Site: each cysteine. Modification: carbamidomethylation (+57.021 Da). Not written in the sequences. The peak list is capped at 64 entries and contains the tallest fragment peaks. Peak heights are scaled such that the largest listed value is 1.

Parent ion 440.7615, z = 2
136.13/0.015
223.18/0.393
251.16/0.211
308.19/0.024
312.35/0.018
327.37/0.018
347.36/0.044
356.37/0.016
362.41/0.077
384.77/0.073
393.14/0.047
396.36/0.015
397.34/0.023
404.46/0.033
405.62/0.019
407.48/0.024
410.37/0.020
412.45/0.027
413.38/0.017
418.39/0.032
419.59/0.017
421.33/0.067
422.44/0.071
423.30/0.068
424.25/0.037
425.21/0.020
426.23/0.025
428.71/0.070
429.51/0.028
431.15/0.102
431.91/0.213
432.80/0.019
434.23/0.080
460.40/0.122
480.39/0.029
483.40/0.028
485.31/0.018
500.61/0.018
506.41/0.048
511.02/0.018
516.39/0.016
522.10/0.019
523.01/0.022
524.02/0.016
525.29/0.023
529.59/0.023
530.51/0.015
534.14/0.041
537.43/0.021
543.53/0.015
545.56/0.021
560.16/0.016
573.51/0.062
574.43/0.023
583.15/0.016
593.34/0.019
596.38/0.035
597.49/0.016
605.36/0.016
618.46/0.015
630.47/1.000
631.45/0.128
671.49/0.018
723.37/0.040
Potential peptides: {"SYGIISIK": "confident, 99%"}
Calculated monoisotopic mass: 879.5066 Da
Matched intensity: 61%
Bonds covered: 5 of 7
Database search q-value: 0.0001
Stretches of unproven order: S6-K8
Peak identities:
- a2, 223.18
- b2, 251.16
- b3, 308.19
- y3, 347.36
- y7^2+, 397.34
- b4, 421.33
- parent-H2O^2+, 431.91
- y4, 460.40
- a5, 506.41
- y5, 573.51
- y5 isotope, 574.43
- y6, 630.47
- y6 isotope, 631.45

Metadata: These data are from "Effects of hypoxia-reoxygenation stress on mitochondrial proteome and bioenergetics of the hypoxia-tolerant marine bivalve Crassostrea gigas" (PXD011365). The sample was prepared from Magallana gigas. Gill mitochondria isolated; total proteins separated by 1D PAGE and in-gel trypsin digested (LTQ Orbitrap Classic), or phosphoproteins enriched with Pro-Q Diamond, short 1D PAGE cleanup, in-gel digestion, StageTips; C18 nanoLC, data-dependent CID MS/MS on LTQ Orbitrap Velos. The sample: material: gill mitochondria; extract: phosphoprotein-enriched mitochondrial proteins. Proteins were digested with trypsin. Fragment tolerance: 0.5 m/z.